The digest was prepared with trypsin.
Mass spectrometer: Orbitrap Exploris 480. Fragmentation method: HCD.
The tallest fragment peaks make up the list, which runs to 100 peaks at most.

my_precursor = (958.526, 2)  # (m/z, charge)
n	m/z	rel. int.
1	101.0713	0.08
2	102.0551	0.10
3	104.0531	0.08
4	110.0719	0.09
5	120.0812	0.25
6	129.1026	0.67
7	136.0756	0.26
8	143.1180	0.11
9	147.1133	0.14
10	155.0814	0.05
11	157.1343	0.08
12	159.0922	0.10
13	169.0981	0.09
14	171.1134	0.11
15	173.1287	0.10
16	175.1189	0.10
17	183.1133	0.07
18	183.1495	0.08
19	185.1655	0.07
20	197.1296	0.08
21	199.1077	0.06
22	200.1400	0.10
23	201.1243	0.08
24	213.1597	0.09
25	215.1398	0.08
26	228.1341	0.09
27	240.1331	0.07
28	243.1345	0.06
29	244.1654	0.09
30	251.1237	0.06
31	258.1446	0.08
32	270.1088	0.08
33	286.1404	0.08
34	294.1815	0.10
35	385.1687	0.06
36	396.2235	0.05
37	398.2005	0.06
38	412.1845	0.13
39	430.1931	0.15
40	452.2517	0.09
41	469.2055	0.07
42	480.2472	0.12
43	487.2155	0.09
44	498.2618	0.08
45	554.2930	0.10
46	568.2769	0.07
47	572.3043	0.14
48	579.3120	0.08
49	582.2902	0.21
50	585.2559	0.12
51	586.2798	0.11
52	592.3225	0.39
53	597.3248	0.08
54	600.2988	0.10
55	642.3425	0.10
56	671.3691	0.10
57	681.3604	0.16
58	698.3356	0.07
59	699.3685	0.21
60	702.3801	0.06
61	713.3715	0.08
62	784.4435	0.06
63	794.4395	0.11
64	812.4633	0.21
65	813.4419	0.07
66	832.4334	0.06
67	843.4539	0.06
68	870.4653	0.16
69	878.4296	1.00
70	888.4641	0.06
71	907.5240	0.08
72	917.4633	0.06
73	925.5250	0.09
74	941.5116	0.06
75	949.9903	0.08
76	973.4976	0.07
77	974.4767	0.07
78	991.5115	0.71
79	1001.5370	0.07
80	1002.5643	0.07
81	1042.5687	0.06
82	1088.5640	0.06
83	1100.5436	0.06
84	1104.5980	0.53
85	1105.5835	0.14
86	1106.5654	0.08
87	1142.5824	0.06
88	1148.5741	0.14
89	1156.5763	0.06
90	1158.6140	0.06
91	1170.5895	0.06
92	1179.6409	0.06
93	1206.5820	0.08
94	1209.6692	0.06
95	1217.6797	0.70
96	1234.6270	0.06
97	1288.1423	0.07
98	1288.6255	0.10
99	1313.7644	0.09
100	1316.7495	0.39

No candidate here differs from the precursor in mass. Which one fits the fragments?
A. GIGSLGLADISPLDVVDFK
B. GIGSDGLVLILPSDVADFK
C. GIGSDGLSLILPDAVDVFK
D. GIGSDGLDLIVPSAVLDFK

Chosen: B (GIGSDGLVLILPSDVADFK).

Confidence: 99%
Fragment annotation:
120.0812	F immonium
129.1026	y_1-H2O
143.1180	a_2
147.1133	y_1
171.1134	b_2
185.1655	LV-CO internal
200.1400	a_3
213.1597	LV internal
228.1341	b_3
240.1331	IGS-H2O internal
258.1446	IGS internal
286.1404	DGL internal
294.1815	y_2
412.1845	b_5-H2O
430.1931	b_5
469.2055	b_6-H2O
480.2472	y_4
487.2155	b_6
572.3043	a_7
579.3120	y_5
582.2902	b_7-H2O
585.2559	PSDVAD internal
600.2988	b_7
671.3691	a_8
681.3604	b_8-H2O
699.3685	b_8
794.4395	b_9-H2O
812.4633	b_9
878.4296	y_8
907.5240	b_10-H2O
925.5250	b_10
973.4976	y_9-H2O
974.4767	y_9-NH3
991.5115	y_9
1104.5980	y_10
1217.6797	y_11
1316.7495	y_12